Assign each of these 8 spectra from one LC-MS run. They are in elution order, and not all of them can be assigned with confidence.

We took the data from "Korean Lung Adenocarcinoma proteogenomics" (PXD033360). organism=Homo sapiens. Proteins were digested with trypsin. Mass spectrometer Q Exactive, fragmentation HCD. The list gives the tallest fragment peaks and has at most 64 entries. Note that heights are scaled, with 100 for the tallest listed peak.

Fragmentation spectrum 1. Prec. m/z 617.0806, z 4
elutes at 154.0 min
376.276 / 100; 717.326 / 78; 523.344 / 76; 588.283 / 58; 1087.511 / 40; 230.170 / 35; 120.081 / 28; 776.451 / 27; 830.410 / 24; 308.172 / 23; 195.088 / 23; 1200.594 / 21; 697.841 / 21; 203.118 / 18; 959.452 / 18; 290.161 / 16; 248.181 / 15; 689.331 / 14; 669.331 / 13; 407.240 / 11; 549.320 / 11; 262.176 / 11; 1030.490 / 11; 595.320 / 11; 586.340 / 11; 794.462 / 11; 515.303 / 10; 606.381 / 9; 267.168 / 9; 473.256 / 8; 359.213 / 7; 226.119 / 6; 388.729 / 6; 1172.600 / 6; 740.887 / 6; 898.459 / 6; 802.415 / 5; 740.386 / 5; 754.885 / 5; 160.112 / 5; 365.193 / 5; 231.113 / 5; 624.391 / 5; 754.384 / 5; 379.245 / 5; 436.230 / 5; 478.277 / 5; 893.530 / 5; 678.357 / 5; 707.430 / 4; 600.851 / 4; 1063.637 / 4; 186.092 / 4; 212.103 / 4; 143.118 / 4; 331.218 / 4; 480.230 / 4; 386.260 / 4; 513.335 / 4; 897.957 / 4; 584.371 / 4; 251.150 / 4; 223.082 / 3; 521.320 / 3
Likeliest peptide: [TMT6plex]-ENDEIEAGIHGLVSM[Oxidation]TFK[TMT6plex] picked at isotope +1
P(correct): 0.90
Assigned peaks:
y1: 376.276
y2: 523.344
y2 2+: 262.176
y3: 624.391
b1: 359.213
b2: 473.256
b3: 588.283
b4: 717.326
b5: 830.410
b6: 959.452
b7: 1030.490
b8: 1087.511
b9: 1200.594
b10 2+: 669.331
b11 2+: 697.841
b12 2+: 754.384
y3-H2O: 606.381
y4-CH4SO: 707.430
y5-CH4SO: 794.462
y6-CH4SO: 893.530
y8-CH4SO: 1063.637
b11-NH3 2+: 689.331
a1: 331.218
a5: 802.415
a9: 1172.600
HG internal: 195.088
IH internal: 251.150
GIH internal: 308.172
GIHG internal: 365.193
HGLV internal: 407.240
immonium F: 120.081
cleaved tag: 230.170
b12 2+ iso1: 754.885

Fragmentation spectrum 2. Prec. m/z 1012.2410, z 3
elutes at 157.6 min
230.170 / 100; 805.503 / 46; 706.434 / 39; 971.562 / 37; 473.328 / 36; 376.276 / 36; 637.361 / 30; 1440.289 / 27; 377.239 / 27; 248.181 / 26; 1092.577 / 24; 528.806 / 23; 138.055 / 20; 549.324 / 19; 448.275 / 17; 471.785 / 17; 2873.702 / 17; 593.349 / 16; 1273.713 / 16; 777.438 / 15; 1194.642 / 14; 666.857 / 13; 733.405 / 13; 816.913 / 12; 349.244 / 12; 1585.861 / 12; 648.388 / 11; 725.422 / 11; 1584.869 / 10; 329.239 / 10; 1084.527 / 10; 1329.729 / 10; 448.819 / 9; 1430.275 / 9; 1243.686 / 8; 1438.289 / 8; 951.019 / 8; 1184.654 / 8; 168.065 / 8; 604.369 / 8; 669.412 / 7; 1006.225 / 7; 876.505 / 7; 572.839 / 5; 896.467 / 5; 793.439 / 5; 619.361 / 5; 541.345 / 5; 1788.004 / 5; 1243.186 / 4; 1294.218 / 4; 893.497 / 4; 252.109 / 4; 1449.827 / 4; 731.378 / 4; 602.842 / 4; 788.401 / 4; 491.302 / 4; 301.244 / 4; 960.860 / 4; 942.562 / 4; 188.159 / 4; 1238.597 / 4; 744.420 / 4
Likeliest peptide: [TMT6plex]-FATVEVTDK[TMT6plex]PVDEALREAMPK[TMT6plex] picked at isotope +1
P(correct): 0.99
Assigned peaks:
y1: 376.276
y2: 473.328
y3: 604.369
y8 2+: 572.839
y9: 1273.713
y9 2+: 637.361
y12: 1584.869
y13 2+: 971.562
y18 2+: 1243.186
b1: 377.239
b2: 448.275
b3: 549.324
b4: 648.388
b5: 777.438
b6: 876.505
b8: 1092.577
b9: 1449.827
b9 2+: 725.422
y7-NH3 2+: 528.806
y17-H2O 2+: 1184.654
a1: 349.244
precursor-NH3 3+: 1006.225
DK[TMT6plex]PV internal: 669.412
cleaved tag: 230.170
y18 2+ iso1: 1243.686
y12 iso1: 1585.861

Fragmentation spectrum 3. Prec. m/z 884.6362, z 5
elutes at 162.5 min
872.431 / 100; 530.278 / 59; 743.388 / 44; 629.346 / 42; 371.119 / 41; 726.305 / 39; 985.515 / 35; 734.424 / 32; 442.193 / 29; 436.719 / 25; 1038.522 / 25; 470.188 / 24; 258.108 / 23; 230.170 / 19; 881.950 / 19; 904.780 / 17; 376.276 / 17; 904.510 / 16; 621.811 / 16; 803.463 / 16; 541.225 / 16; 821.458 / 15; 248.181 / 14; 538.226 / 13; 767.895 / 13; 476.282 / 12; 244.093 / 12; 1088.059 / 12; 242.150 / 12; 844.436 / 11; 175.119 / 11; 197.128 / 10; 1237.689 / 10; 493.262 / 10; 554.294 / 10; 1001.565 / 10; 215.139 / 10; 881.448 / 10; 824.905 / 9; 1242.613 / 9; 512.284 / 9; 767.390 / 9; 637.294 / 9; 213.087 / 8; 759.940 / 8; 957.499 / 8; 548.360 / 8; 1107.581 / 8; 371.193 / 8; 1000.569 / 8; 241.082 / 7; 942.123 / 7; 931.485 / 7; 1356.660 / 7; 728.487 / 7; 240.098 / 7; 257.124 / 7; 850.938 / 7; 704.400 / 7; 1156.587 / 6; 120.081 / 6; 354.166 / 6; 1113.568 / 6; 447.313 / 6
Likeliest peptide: [TMT6plex]-NADVNELQEIASEPDSTHVYNVAEFDLM[Oxidation]HTVVESLTR picked at isotope +1
P(correct): 0.80
Alternatives: [TMT6plex]-NADVNELQEIASEP[Oxidation]DSTHVYNVAEFDLMHTVVESLTR picked at isotope +1 (prob. 0.05)
The doubt is over which residue is modified.
Assigned peaks, assuming the first:
y1: 175.119
y4: 476.282
y6: 704.400
y7: 803.463
y8: 904.510
b3: 530.278
b4: 629.346
b5: 743.388
b6: 872.431
b7: 985.515
b8: 1113.568
b9: 1242.613
y9-H2O 2+: 512.284
y11-CH4SO: 1237.689
a6: 844.436
ELQ internal: 371.193
PDSTH internal: 538.226
PDSTHV internal: 637.294
immonium F: 120.081
cleaved tag: 230.170

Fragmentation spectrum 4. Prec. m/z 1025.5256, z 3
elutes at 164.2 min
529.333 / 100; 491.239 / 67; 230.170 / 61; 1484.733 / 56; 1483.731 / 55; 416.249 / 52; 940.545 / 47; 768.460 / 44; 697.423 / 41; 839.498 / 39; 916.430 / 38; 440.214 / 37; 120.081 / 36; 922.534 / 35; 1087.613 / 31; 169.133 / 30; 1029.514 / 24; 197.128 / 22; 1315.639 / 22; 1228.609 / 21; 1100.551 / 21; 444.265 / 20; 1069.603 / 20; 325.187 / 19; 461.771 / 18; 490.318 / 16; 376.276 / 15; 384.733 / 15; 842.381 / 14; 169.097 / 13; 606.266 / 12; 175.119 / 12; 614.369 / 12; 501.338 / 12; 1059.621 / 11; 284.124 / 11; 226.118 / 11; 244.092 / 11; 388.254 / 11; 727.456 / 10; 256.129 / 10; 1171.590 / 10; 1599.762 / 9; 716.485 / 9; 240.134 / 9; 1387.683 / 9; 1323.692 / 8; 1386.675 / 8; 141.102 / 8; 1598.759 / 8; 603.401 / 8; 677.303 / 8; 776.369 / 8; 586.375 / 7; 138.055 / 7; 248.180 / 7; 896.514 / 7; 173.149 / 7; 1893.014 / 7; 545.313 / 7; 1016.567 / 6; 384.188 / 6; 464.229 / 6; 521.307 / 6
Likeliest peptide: [TMT6plex]-WLPAAATFPVQDPASGAALGM[Oxidation]VADC[Carbamidomethyl]GVR picked at isotope +1
P(correct): 0.75
Alternatives: [TMT6plex]-WLPAAATFP[Oxidation]VQDPASGAALGMVADC[Carbamidomethyl]GVR picked at isotope +1 (prob. 0.05); [TMT6plex]-WLPAAATFPVQDP[Oxidation]ASGAALGMVADC[Carbamidomethyl]GVR picked at isotope +1 (prob. 0.05)
The doubt is over which residue is modified.
Assigned peaks, assuming the first:
y1: 175.119
y4: 491.239
y5: 606.266
y6: 677.303
y7: 776.369
b1: 416.249
b2: 529.333
b4: 697.423
b5: 768.460
b6: 839.498
b7: 940.545
b8: 1087.613
y9-CH4SO: 916.430
y10-CH4SO: 1029.514
y11-CH4SO: 1100.551
y12-CH4SO: 1171.590
y13-CH4SO: 1228.609
y14-CH4SO: 1315.639
y15-CH4SO: 1386.675
y16-CH4SO: 1483.731
y17-CH4SO: 1598.759
b7-H2O: 922.534
b8-H2O: 1069.603
a1: 388.254
a2: 501.338
a8: 1059.621
PA-CO internal: 141.102
PA internal: 169.097
PV-CO internal: 169.133
PV internal: 197.128
PAA internal: 240.134
QD internal: 244.092
PAS internal: 256.129
DPA internal: 284.124
PVQ internal: 325.187
PASGA internal: 384.188
PVQD internal: 440.214
immonium F: 120.081
cleaved tag: 230.170
y15-CH4SO iso1: 1387.683
y16-CH4SO iso1: 1484.733
y17-CH4SO iso1: 1599.762

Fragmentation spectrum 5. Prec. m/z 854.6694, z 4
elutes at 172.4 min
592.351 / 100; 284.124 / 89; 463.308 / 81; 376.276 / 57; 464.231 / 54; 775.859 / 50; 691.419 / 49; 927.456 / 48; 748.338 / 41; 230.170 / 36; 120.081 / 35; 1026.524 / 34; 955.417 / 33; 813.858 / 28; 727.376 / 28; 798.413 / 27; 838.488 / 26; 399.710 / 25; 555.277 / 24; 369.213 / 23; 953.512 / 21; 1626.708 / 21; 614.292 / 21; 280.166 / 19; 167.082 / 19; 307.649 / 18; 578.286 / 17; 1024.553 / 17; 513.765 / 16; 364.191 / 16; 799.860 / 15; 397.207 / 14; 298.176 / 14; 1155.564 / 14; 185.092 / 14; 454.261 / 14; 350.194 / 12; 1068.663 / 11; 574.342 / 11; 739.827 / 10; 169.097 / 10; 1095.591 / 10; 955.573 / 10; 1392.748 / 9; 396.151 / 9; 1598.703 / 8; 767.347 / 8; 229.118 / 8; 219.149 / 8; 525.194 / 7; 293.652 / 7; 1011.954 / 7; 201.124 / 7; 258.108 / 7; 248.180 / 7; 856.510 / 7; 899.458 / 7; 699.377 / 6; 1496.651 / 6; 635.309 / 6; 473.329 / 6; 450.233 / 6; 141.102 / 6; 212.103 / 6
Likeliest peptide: [TMT6plex]-SHC[Carbamidomethyl]IAEVEN[Ammonia-loss]DEMPADLPSLAADFVESK[TMT6plex]
P(correct): 0.25
Assigned peaks:
y1: 376.276
y2: 463.308
y3: 592.351
y4: 691.419
y5: 838.488
y6: 953.512
y7: 1024.553
y8: 1095.591
y11: 1392.748
b2: 454.261
b3: 614.292
b3 2+: 307.649
b4: 727.376
b4 2+: 364.191
b5: 798.413
b5 2+: 399.710
b6: 927.456
b6 2+: 464.231
b7: 1026.524
b7 2+: 513.765
b8: 1155.564
b8 2+: 578.286
b11: 1496.651
y3-H2O: 574.342
b11-H2O 2+: 739.827
a4: 699.377
a6: 899.458
PA-CO internal: 141.102
PS-H2O internal: 167.082
PA internal: 169.097
PS internal: 185.092
SL internal: 201.124
EV internal: 229.118
AAD internal: 258.108
LPS-H2O internal: 280.166
PAD internal: 284.124
LPS internal: 298.176
PSLA internal: 369.213
PADL internal: 397.207
PSLAAD internal: 555.277
immonium F: 120.081
cleaved tag: 230.170

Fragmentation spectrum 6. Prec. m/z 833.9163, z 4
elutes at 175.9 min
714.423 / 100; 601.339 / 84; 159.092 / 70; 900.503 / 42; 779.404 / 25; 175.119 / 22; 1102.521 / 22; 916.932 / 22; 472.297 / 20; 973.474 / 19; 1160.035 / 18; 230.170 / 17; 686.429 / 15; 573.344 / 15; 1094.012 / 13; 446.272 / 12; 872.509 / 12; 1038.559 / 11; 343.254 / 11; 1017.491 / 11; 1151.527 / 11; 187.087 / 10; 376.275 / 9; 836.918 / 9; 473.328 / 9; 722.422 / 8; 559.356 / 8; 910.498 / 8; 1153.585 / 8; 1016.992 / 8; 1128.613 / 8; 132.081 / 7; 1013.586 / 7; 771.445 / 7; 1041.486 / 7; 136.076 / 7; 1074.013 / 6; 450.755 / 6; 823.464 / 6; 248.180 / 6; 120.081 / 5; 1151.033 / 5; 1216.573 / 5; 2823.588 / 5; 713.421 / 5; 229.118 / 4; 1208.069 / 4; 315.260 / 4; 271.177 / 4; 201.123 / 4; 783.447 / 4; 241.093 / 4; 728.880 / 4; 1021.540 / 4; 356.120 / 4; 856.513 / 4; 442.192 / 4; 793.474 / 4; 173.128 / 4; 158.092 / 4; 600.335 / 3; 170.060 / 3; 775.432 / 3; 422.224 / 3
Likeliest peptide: [TMT6plex]-LEELWLDGNSLC[Carbamidomethyl]DTFRDQSTYISAIR picked at isotope +1
P(correct): 0.99
Assigned peaks:
y1: 175.119
y4: 446.272
y5: 559.356
y6: 722.422
y7: 823.464
y8: 910.498
y9: 1038.559
y10: 1153.585
y12 2+: 728.880
y13 2+: 779.404
y14 2+: 836.918
y15 2+: 916.932
y16 2+: 973.474
y17 2+: 1016.992
y18 2+: 1074.013
y19 2+: 1102.521
y20 2+: 1160.035
y21 2+: 1216.573
b1: 343.254
b2: 472.297
b3: 601.339
b4: 714.423
b5: 900.503
b6: 1013.586
b7: 1128.613
y1-NH3: 158.092
y2-NH3: 271.177
y9-NH3: 1021.540
y19-NH3 2+: 1094.012
y20-H2O 2+: 1151.033
y20-NH3 2+: 1151.527
y21-NH3 2+: 1208.069
a1: 315.260
a3: 573.344
a4: 686.429
a5: 872.509
SL-CO internal: 173.128
SL internal: 201.123
LD internal: 229.118
immonium F: 120.081
immonium Y: 136.076
immonium W: 159.092
cleaved tag: 230.170
y17 2+ iso1: 1017.491

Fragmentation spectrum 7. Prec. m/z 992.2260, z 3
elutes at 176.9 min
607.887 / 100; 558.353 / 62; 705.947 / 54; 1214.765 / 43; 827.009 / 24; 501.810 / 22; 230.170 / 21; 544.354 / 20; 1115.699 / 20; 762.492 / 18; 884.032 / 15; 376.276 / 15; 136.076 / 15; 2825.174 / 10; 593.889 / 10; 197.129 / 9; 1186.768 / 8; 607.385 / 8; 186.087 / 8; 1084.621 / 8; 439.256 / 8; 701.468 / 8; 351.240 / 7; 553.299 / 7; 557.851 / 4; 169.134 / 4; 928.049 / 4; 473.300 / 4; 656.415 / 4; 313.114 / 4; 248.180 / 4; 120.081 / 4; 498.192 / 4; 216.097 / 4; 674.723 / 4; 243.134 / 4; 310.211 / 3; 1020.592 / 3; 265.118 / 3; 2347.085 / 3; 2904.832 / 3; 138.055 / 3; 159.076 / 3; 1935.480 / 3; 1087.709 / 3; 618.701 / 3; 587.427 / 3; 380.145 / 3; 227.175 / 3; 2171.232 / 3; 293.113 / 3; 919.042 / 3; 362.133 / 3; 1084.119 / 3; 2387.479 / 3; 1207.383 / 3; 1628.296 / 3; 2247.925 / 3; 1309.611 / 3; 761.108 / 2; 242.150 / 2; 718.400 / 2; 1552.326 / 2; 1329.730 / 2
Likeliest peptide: [TMT6plex]-K[TMT6plex]NPFGLVPVLENSQGQLIYESAI
P(correct): 0.99
Assigned peaks:
b1: 587.427
b2: 701.468
b2 2+: 351.240
b4 2+: 473.300
b5 2+: 501.810
b6: 1115.699
b6 2+: 558.353
b7: 1214.765
b7 2+: 607.887
b8 2+: 656.415
b9 2+: 705.947
b10 2+: 762.492
b11 2+: 827.009
b12 2+: 884.032
b16 2+: 1084.119
b13-NH3 2+: 919.042
a6: 1087.709
a7: 1186.768
SA internal: 159.076
VP-CO internal: 169.134
QG internal: 186.087
VP internal: 197.129
SQ internal: 216.097
LI internal: 227.175
QL internal: 242.150
LE internal: 243.134
YE-CO internal: 265.118
YE internal: 293.113
LVP internal: 310.211
YES-H2O internal: 362.133
YES internal: 380.145
PVLE internal: 439.256
PVLEN internal: 553.299
immonium F: 120.081
immonium Y: 136.076
cleaved tag: 230.170

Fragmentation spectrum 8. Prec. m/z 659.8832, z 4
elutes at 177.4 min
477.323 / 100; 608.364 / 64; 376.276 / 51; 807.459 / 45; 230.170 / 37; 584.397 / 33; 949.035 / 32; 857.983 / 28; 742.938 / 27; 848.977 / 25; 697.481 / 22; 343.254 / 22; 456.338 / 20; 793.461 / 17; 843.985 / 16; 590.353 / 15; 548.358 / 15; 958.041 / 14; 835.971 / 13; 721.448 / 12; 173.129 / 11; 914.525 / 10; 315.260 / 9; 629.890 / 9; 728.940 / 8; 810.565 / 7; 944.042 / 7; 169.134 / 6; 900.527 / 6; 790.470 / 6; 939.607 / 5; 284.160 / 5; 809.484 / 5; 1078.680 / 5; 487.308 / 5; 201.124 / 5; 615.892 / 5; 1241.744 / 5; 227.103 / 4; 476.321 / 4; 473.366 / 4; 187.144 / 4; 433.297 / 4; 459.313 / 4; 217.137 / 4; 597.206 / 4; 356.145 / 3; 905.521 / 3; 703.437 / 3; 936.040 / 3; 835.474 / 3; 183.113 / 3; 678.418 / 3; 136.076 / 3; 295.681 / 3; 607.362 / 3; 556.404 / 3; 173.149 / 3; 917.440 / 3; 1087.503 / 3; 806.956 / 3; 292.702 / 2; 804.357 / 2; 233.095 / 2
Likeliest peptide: [TMT6plex]-LLQIIERYPEETLSLMTK[TMT6plex] picked at isotope +1
P(correct): 0.99
Assigned peaks:
y1: 376.276
y2: 477.323
y3: 608.364
y4: 721.448
b1: 343.254
b2: 456.338
b3: 584.397
b4: 697.481
b5: 810.565
b6: 939.607
b7 2+: 548.358
b8 2+: 629.890
b9 2+: 678.418
b10 2+: 742.938
b11 2+: 807.459
b12 2+: 857.983
b13 2+: 914.525
b14 2+: 958.041
y2-H2O: 459.313
y3-H2O: 590.353
y3-H2O 2+: 295.681
y4-H2O: 703.437
y5-H2O: 790.470
b7-NH3: 1078.680
b8-NH3: 1241.744
b13-H2O 2+: 905.521
b14-H2O 2+: 949.035
a1: 315.260
a3: 556.404
LS-CO internal: 173.129
LS-H2O internal: 183.113
LS internal: 201.124
PE internal: 227.103
MT internal: 233.095
PEE internal: 356.145
immonium Y: 136.076
cleaved tag: 230.170